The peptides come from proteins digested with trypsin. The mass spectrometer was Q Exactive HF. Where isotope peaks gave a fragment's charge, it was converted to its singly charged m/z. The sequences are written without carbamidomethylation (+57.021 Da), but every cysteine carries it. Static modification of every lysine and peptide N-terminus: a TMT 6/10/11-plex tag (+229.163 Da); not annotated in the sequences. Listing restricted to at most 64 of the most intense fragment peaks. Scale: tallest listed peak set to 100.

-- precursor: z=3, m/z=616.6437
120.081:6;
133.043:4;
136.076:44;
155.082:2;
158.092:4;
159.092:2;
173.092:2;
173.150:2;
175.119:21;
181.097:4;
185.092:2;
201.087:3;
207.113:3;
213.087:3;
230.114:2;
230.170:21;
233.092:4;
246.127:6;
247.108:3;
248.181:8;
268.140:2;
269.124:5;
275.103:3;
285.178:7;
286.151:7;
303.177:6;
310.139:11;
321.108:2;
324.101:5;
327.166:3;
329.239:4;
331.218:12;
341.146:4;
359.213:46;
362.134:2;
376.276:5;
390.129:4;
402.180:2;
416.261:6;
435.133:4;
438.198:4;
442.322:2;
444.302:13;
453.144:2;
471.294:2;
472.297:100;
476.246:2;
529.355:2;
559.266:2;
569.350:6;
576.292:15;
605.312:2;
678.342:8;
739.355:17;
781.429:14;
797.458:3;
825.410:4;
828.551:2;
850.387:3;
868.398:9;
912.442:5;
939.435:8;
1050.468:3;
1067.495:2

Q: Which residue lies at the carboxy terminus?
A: R = arginine.

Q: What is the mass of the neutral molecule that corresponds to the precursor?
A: 1846.909 Da. Working: subtract the proton mass 1.00728 from the m/z, then multiply by 3.

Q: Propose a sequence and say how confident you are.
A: ELPPDQAEYCIQR [almost certain]

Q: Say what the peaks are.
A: 133.043 (imm(C(cam))), 136.076 (imm(Y)), 158.092 (y1-NH3), 173.092 (int. AE-CO), 175.119 (y1), 185.092 (int. PD-CO), 201.087 (int. AE), 213.087 (int. PD), 230.170 (tag ion), 286.151 (y2-NH3), 303.177 (y2), 310.139 (int. PPD), 324.101 (int. YC), 331.218 (a1), 341.146 (int. PDQ), 359.213 (b1), 402.180 (int. CIQ), 416.261 (y3), 435.133 (int. EYC-H2O), 438.198 (int. PPDQ), 444.302 (a2), 453.144 (int. EYC), 472.297 (b2), 559.266 (y4-NH3), 569.350 (b3), 576.292 (y4), 739.355 (y5), 781.429 (b5), 850.387 (y6-H2O), 868.398 (y6), 939.435 (y7), 1050.468 (y8-NH3), 1067.495 (y8)

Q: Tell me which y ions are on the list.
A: y1, y2, y3, y4, y5, y6, y7 and y8.